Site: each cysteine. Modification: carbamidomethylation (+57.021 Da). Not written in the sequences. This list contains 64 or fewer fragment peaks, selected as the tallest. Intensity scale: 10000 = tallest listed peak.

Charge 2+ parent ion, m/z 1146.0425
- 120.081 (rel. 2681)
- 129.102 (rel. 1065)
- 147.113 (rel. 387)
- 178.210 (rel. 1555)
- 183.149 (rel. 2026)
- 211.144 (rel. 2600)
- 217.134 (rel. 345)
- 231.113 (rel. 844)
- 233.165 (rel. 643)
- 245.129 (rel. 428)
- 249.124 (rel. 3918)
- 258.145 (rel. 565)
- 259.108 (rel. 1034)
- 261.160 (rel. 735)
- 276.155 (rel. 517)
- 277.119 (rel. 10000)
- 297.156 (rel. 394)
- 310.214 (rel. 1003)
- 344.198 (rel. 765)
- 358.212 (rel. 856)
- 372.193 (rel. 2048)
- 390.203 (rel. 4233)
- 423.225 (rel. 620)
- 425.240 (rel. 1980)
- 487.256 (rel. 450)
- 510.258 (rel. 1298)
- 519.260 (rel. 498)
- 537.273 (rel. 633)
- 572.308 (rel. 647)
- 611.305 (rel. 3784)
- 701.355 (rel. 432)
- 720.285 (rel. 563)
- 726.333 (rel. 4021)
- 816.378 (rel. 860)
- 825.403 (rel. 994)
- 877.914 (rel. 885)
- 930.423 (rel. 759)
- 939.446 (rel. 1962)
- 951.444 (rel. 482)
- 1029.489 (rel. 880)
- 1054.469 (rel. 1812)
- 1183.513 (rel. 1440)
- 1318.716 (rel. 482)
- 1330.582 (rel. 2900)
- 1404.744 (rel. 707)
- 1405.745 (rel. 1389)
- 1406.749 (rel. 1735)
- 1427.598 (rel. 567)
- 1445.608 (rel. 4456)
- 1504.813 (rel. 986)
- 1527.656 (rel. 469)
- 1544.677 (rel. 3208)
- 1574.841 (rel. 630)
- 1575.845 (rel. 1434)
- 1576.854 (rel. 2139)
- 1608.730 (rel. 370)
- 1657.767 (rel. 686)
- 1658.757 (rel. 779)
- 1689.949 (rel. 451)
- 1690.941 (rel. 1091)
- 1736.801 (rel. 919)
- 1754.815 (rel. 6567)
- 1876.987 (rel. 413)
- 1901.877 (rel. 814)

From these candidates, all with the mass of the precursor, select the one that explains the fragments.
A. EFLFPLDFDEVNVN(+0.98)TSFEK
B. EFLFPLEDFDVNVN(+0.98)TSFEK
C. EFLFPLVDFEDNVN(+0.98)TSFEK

Option: C; peptide: EFLFPLVDFEDNVN(+0.98)TSFEK. Match counts for b and y ions: 17 for A, 17 for B and 21 for C.

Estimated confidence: 0.99
Peak assignments:
m/z 120.08: immonium F
m/z 129.10: y1-H2O
m/z 147.11: y1
m/z 183.15: int(PL-CO)
m/z 211.14: int(PL)
m/z 217.13: int(FP-CO)
m/z 233.17: int(FL-CO)
m/z 245.13: int(FP)
m/z 249.12: a2
m/z 258.15: y2-H2O
m/z 259.11: b2-H2O
m/z 261.16: int(FL)
m/z 276.16: y2
m/z 277.12: b2
m/z 310.21: int(PLV)
m/z 358.21: int(LFP)
m/z 372.19: b3-H2O
m/z 390.20: b3
m/z 423.23: y3
m/z 425.24: int(PLVD)
m/z 510.26: y4
m/z 519.26: b4-H2O
m/z 537.27: b4
m/z 572.31: int(PLVDF)
m/z 611.31: y5
m/z 701.36: int(PLVDFE)
m/z 726.33: y6
m/z 825.40: y7
m/z 877.91: y15++
m/z 939.45: y8
m/z 951.44: y16++
m/z 1054.47: y9
m/z 1183.51: y10
m/z 1330.58: y11
m/z 1427.60: y12-H2O
m/z 1445.61: y12
m/z 1527.66: y13-NH3
m/z 1544.68: y13
m/z 1657.77: y14
m/z 1658.76: y14 isotope
m/z 1736.80: y15-H2O
m/z 1754.82: y15
m/z 1901.88: y16